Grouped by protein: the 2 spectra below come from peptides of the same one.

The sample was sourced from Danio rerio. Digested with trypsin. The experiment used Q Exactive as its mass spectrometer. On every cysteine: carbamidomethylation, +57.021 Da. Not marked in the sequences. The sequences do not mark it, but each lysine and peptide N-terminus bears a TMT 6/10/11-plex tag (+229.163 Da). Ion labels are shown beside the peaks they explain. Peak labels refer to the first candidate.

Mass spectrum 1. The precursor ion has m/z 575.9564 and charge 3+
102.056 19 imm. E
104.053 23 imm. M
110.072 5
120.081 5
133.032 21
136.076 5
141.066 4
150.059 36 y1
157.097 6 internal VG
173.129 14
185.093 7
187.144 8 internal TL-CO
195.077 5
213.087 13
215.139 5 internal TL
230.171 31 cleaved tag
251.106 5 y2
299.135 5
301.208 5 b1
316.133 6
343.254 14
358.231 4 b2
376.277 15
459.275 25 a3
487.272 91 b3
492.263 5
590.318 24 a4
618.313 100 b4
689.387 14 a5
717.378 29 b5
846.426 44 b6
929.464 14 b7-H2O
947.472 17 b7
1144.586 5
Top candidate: AGEMVETLTVGGTTM
Match confidence: very strong, 99%

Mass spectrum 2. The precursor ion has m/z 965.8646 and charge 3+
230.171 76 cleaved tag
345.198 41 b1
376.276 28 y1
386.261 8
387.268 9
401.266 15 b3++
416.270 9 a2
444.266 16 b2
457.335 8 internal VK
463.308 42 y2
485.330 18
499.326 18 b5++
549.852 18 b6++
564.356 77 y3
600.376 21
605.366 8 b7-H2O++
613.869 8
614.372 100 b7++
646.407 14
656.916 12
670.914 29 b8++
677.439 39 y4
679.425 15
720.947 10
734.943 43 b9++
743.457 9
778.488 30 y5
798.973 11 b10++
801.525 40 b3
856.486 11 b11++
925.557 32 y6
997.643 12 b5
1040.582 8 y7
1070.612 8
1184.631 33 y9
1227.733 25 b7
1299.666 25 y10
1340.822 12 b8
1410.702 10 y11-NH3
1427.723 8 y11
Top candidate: DVKPVTEIQQN[+0.9840]GSDFTITSK
Match confidence: very strong, 99%

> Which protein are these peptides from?
Fatty acid-binding protein 10-A, liver basic (fabp10a, Q9I8L5).

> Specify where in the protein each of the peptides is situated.
DVKPVTEIQQNGSDFTITSK (34-53), AGEMVETLTVGGTTM (105-119).

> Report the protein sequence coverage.
The coverage comes to 35 of 126 residues, or 28%.